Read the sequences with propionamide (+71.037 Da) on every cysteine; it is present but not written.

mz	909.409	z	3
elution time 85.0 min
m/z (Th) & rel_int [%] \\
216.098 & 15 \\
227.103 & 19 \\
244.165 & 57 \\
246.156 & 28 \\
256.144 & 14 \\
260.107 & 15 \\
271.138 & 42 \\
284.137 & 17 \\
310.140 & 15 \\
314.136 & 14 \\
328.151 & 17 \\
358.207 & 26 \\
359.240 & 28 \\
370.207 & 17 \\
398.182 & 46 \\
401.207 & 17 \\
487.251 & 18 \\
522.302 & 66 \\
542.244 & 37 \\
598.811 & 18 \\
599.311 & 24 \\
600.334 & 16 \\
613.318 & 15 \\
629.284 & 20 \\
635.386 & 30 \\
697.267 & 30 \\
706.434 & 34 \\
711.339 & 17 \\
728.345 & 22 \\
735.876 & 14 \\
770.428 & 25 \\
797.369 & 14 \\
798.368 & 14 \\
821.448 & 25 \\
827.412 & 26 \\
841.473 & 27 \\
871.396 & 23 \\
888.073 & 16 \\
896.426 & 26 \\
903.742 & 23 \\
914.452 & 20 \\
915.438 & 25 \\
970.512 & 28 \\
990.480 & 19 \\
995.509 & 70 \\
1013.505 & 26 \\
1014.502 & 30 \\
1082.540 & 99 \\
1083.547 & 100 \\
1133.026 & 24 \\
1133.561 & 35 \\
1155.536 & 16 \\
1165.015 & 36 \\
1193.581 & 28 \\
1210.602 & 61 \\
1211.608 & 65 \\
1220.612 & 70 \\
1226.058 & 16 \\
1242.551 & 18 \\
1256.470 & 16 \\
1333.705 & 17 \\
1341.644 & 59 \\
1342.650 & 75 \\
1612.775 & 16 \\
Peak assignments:
y2 +PK 244.165
y3 +N 358.207
y4 +E 487.251
y5 +L 600.334
y7 +GI 770.428
y8 +A 841.473
y9 +E 970.512
y10 +Y 1133.561
y11 +S 1220.612
y12 +I 1333.705
y13^2 +H 735.876
y17^2 990.480
y20^2 +SM[Oxidation]D 1165.015
y22^3 +PW 871.396
b3 +NPW 398.182
b10 1256.470
b11^2 +H 697.267
y20-64^2 1133.026
prec-64^3 888.073
prec-17^3 903.742
Likeliest peptide: NPWSM[Oxidation]DENLMHISYEAGILENPK + a sodium ion in place of a proton (+21.982 Da) (site open)
Estimated confidence: 75%
Other possibilities: NPWSMDENLM[Oxidation]HISYEAGILENPK + a sodium ion in place of a proton (+21.982 Da) (site open) [10%]
Protein's organism: Bos taurus
Measured neutral mass: 2725.205 Da

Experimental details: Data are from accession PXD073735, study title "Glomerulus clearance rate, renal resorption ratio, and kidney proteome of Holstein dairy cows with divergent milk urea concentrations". Sample source (organism): Bos taurus. The sample: strain: German Holstein; material: kidney cortex and medulla; medium: total mixed ration, 15% crude protein. The peptides come from proteins digested with trypsin. Measured on Q Exactive HF.